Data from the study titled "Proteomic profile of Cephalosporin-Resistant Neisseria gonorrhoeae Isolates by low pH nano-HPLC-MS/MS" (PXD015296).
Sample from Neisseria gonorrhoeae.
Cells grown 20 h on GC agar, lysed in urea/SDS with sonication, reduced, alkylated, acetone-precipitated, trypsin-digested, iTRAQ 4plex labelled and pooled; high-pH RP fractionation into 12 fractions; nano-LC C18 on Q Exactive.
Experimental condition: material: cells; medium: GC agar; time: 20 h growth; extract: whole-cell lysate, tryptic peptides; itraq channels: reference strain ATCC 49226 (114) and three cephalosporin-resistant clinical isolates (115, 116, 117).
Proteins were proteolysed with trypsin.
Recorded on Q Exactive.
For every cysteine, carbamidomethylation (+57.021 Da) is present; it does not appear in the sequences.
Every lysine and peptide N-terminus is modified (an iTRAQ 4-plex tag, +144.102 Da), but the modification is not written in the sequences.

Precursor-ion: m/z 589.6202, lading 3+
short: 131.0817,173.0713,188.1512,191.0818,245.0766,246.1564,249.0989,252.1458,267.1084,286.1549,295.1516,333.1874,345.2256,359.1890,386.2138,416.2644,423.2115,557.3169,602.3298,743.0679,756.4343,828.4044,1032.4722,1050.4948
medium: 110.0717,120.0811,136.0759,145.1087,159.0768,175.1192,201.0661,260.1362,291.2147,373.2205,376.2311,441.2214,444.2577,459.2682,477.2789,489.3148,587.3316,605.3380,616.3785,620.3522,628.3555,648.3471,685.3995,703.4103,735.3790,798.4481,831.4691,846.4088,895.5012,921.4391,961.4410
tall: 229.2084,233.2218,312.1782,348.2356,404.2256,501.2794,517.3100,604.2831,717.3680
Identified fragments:
175.1192  y1 +R
312.1782  y2 +H
441.2214  y3 +E
604.2831  y4 +Y
717.3680  y5 +L
359.1890  y5(2+)
846.4088  y6 +E
961.4410  y7 +D
1032.4722  y8 +A
260.1362  b1 +D
373.2205  b2 +L
444.2577  b3 +A
501.2794  b4 +G
648.3471  b5 +F
735.3790  b6 +S
921.4391  b8 +AD
1050.4948  b9 +E
295.1516  y2-17
423.2115  y3-18
828.4044  y6-18
345.2256  a2
416.2644  a3
620.3522  a5
131.0817  int. SA-28
159.0768  int. SA
245.0766  int. DE
249.0989  int. EH-18
267.1084  int. EH
110.0717  imm. H
120.0811  imm. F
136.0759  imm. Y
145.1087  tag ion
Peptide candidates:
1) DLAGFSADELYEHR [99%]
Precursor mass error: -0.3 ppm
Share of listed intensity explained: 50%
Bonds covered: 13 of 13
Neutral mass: 1765.839 Da
Likely interfering peptide: QIGNAFPPPVAEAVGR, charge 3, m/z 589.65; its peaks: b4 557.3169, y6 602.3298, b5 628.3555, y8 798.4481, y9 895.5012